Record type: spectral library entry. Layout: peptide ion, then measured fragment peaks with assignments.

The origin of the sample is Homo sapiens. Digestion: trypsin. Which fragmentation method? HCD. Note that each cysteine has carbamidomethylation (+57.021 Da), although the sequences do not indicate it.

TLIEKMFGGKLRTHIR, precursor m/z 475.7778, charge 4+
111.911	1.7,
120.081	6.1 = F immonium,
129.102	28.4,
136.075	1.9,
142.122	1.5,
143.117	6.8,
147.113	1.8,
163.662	1.0,
169.134	2.1,
175.119	14.1 = y1,
187.143	100.0 = a2,
199.179	15.5 = int(LI-CO),
215.120	2.3,
215.139	32.6 = b2,
217.134	1.2,
217.391	1.1,
221.084	1.8,
222.123	2.2,
227.174	14.8 = int(LI),
239.093	2.0,
240.134	11.0,
243.134	6.5 = int(IE),
252.728	1.2,
295.101	1.7,
299.059	1.5,
307.677	1.5,
369.123	2.6,
371.173	1.8,
387.204	1.4,
397.204	1.5,
413.770	1.2,
481.948	11.8 = y12^3+,
502.271	2.5 = int(IEKM),
510.808	2.7 = y9-NH3^2+,
518.959	6.9,
519.313	21.5 = y9^2+,
519.626	6.3,
519.821	14.0,
525.296	3.0,
526.309	2.4 = y4,
562.658	7.5 = y14^3+,
562.991	11.7 = y14^3+ isotope,
584.339	5.2 = y10-NH3^2+,
592.852	36.6 = y10^2+,
614.347	14.6,
649.346	1.8,
649.864	2.3 = y11-NH3^2+,
658.372	42.4 = y11^2+,
713.904	1.9 = y12-NH3^2+,
722.419	34.0 = y12^2+,
727.432	9.7,
786.940	13.0 = y13^2+,
850.921	1.7,
1022.605	1.6,
1065.878	1.7
Probability: 0.99